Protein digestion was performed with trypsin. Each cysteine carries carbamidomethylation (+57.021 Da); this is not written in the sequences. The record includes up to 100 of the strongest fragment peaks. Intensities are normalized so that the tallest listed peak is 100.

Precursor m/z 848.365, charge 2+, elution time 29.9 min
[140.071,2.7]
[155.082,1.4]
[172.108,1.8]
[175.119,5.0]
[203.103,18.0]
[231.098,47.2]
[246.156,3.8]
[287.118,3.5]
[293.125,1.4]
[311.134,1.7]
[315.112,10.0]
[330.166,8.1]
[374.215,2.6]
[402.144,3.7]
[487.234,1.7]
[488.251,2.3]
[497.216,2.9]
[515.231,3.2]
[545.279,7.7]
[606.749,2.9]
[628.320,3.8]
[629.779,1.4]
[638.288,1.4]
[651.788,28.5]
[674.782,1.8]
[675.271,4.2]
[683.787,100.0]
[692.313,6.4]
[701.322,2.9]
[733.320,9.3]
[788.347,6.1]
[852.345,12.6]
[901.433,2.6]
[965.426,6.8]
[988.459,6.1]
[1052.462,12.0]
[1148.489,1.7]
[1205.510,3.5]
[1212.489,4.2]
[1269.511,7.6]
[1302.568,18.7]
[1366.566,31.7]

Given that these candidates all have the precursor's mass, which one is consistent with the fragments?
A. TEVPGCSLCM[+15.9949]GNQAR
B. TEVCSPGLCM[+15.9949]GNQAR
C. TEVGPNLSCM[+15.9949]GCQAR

Answer: A, TEVPGCSLCM[+15.9949]GNQAR. The matched b and y ions number 16 for A, 13 for B and 10 for C.

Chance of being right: 0.99
Peak annotations: y12 2+ (683.787), b2 (231.098), y12 (1366.566), y12-CH4SO 2+ (651.788), y12-CH4SO (1302.568), a2 (203.103), y7 (852.345), y9 (1052.462), int(PGC) (315.112), y13 2+ (733.320), b3 (330.166), y5 (545.279), y11 (1269.511), y8 (965.426), y6 (692.313), y7-CH4SO (788.347), y9-CH4SO (988.459), y1 (175.119), y10 (1212.489), y12-NH3 2+ (675.271), y2 (246.156), y6-CH4SO (628.320), int(PGCS) (402.144), y11-CH4SO (1205.510), int(PGCSL) (515.231), y10 2+ (606.749), y13-CH4SO 2+ (701.322), y3 (374.215), y8-CH4SO (901.433), y12-H2O 2+ (674.782), y10-CH4SO (1148.489), int(PG) (155.082)